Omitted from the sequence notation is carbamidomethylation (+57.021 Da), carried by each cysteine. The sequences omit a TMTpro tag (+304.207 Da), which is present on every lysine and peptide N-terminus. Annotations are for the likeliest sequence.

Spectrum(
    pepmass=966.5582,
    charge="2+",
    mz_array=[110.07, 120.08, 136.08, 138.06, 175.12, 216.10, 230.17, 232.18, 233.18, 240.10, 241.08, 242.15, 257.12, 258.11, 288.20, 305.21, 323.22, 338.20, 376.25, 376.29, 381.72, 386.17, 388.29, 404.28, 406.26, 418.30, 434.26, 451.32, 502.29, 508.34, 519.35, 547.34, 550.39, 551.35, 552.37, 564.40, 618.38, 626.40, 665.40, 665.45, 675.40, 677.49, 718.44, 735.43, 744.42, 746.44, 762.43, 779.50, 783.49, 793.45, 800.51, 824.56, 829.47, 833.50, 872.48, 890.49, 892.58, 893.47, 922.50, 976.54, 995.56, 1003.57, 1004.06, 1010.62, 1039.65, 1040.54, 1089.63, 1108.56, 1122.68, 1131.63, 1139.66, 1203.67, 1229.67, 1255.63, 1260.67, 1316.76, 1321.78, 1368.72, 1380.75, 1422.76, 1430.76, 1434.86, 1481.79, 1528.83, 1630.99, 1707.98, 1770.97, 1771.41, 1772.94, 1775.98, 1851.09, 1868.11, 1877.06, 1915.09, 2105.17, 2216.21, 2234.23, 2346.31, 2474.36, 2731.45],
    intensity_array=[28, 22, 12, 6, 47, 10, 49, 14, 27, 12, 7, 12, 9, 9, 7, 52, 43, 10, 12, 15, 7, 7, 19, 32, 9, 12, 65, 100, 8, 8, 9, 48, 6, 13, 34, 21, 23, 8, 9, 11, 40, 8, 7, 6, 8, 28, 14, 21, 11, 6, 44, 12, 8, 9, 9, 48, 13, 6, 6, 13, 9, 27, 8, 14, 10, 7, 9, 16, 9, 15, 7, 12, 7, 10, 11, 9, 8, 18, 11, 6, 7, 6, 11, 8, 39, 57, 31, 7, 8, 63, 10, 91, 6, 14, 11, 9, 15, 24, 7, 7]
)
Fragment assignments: 120.08 is immonium F | 305.21 is tag ion | 376.29 is a1 | 404.28 is b1 | 451.32 is y1 | 551.35 is b2 | 564.40 is y2 | 665.40 is b3 | 677.49 is y3 | 793.45 is b4 | 824.56 is y4 | 922.50 is b5 | 1010.62 is y6 | 1108.56 is b7 | 1139.66 is y7 | 1255.63 is b8 | 1368.72 is b9 | 1481.79 is b10 | 1528.83 is y10
Peptide: VFNQEGEFLLK 99%
Modifications: only the fixed ones | Chemical formula: C78[13C]14H144N16[15N]4O24 | Backbone bonds with an ion: 9 of 10 | Source protein: Tripartite motif-containing protein 2 (LOC103059384, A0A9F2WH54)

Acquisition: Origin (species): Python bivittatus. Sample conditions: material: heart ventricle tissue; mixed: pooled feeding timepoints (TMT multiplex). The peptides result from digestion with trypsin. MS used: Q Exactive HF-X. The peak lists were processed by MaxQuant, which moves fragments of known charge to their 1+ m/z.